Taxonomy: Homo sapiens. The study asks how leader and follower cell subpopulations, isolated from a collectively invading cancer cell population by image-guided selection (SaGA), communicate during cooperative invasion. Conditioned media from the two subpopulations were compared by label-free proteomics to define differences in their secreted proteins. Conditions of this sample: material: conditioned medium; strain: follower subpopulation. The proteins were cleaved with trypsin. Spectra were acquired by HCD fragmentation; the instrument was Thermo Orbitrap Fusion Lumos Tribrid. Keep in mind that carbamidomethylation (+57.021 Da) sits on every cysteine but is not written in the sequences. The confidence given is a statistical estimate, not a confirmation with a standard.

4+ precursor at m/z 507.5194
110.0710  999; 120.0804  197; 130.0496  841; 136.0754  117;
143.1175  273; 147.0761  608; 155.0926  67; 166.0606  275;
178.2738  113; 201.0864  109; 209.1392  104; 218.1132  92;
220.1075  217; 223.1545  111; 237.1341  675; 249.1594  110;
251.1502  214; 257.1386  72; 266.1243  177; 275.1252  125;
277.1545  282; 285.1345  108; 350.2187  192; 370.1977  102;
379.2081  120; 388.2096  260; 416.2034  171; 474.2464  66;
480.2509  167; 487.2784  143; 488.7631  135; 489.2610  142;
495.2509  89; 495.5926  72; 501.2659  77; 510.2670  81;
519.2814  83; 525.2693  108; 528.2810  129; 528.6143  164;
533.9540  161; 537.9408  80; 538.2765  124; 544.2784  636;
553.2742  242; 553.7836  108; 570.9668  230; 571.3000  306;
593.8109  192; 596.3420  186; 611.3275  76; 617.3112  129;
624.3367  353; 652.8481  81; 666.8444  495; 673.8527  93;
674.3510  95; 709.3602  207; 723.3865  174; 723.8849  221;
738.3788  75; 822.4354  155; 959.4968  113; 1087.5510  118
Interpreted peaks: y1 +Q (147.0761) | y2 +A (218.1132) | b2 +VH (237.1341) | b3 +I (350.2187) | b4 +H (487.2784) | b5 +H (624.3367) | b8^2 +PPE (474.2464) | b12^2 (666.8444) | b13^2 +I (723.3865) | b14^3 +H (528.2810) | b15^3 +Q (570.9668) | y1-NH3 (130.0496) | y2-NH3 (201.0864) | b10-H2O (1087.5510) | b10-H2O^2 (544.2784) | b11-H2O^2 (593.8109) | a2 (209.1392) | a5 (596.3420) | int. HI-CO (223.1545) | int. HI (251.1502) | int. HQ (266.1243) | int. HH (275.1252) | int. QIH (379.2081) | int. HIH (388.2096) | int. HIHH (525.2693) | Imm-H (110.0710) | b14^3 M+1 (528.6143) | b15^3 M+1 (571.3000) | b13^2 M+1 (723.8849)
Sequence: VHIHHPPEASVQIHQVAQ
Chance of being right: 0.99
Modified residues: none; Matched intensity: 63%; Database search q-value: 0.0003; Protein's organism: Homo sapiens; Residues the ladder does not order: V1-H2, P6-E8, A9-Q12